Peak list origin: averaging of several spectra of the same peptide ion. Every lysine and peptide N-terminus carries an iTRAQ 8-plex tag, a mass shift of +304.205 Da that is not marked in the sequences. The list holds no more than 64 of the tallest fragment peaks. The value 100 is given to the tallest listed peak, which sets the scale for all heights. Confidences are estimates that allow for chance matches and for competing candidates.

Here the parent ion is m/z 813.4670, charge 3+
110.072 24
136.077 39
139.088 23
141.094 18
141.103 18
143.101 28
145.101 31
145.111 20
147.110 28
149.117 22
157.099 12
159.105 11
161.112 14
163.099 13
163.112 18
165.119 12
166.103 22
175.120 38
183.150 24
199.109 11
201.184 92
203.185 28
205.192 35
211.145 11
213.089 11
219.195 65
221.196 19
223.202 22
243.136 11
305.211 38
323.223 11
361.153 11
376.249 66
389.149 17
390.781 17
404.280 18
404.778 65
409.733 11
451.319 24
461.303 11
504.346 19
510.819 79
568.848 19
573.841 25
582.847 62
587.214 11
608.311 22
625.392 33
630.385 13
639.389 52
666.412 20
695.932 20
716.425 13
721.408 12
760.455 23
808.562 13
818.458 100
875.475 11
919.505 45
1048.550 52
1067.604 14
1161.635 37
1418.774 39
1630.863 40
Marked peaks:
mz,ion
818.458,y7+
510.819,b4++
376.249,b1+
404.778,b2++
582.847,b6++
1048.550,y9+
639.389,b7++
919.505,y8+
1630.863,y15+
1418.774,y13+
175.120,y1+
305.211,cleaved tag
1161.635,y10+
573.841,b6-H2O++
183.150,PI-CO internal
760.455,b9++
608.311,y5+
695.932,b8++
808.562,b2+
630.385,b7-H2O++
721.408,y6+
243.136,IE internal
409.733,y7++
211.145,PI internal
213.089,PD internal
199.109,TP internal
Rank 1: AKPDGSIIETPITANFR (confidence 99%)
Formula: C95[13C]14H180N28[15N]2O32
Calculated mass: 2437.3790 Da
Explained intensity: 52%
Backbone bonds with an ion: 11 of 16
Source protein: DNA-directed RNA polymerase subunit beta' (rpoC, P0A8T7)
Protein positions: 748-764
Species: Escherichia coli

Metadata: Source species: Escherichia coli. Method used for fragmentation: HCD.